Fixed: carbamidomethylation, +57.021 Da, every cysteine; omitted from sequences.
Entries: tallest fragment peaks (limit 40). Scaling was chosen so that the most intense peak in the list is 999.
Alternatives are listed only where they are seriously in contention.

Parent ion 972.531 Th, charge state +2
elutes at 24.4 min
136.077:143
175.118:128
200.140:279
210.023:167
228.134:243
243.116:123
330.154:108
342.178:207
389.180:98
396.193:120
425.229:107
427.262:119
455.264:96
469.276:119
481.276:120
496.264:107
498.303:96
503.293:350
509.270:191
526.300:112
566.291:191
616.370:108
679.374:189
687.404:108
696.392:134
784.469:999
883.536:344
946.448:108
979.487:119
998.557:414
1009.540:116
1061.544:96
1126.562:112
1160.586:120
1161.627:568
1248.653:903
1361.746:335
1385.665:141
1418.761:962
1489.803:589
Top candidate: NIGGLAGLSYDVPAITINR
Reliability: secure, 99%
Calculated monoisotopic mass: 1943.0476 Da | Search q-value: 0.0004 | Measured neutral mass: 1943.047 Da | Residues the ladder does not order: N1-I2, T16-N18
Fragment matches:
immonium Y	136.08
y1	175.12
a2	200.14
b2	228.13
b4	342.18
a5	427.26
b5	455.26
a6	498.30
y4	503.29
b6-NH3	509.27
b6	526.30
b7-NH3	566.29
y5	616.37
b8-NH3	679.37
y6	687.40
b8	696.39
y7	784.47
y8	883.54
y9	998.56
b11	1061.54
b12	1160.59
y10	1161.63
y11	1248.65
y12	1361.75
y13	1418.76
y14	1489.80

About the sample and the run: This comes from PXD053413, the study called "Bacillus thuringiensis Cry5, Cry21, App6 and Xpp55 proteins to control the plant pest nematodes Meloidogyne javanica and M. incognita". Taxonomy: Bacillus thuringiensis. Peptides were produced with trypsin as the protease. Source instrument: TripleTOF 6600.